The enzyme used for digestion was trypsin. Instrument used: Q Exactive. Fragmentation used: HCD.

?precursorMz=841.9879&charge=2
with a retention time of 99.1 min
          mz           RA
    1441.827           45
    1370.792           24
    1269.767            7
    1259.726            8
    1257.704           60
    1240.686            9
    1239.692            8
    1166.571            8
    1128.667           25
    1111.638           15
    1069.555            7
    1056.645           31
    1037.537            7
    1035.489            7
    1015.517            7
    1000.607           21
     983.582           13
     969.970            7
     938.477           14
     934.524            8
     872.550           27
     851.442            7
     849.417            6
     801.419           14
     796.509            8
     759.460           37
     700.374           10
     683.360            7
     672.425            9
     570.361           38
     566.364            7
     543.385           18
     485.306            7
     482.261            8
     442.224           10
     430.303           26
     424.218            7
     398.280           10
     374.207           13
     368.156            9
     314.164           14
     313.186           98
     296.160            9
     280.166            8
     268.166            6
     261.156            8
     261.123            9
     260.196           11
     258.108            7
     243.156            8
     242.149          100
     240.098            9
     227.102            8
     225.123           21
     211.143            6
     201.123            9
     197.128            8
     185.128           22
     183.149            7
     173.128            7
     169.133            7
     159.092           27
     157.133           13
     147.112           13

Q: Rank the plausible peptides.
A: LQAIEQQLSELGLLK
P(correct): 0.99

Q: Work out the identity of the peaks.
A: 147.11 = y1 | 260.20 = y2 | 430.30 = y4 | 543.39 = y5 | 672.43 = y6 | 759.46 = y7 | 872.55 = y8 | 1000.61 = y9 | 1128.67 = y10 | 1257.70 = y11 | 1370.79 = y12 | 1441.83 = y13 | 242.15 = b2 | 313.19 = b3 | 983.58 = y9-17 | 1111.64 = y10-17 | 1239.69 = y11-18 | 1240.69 = y11-17 | 225.12 = b2-17 | 296.16 = b3-17 | 157.13 = AI-28 internal | 173.13 = LS-28 internal | 185.13 = AI internal | 201.12 = LS internal | 240.10 = EQ-18 internal | 258.11 = EQ internal | 243.16 = b2 M+1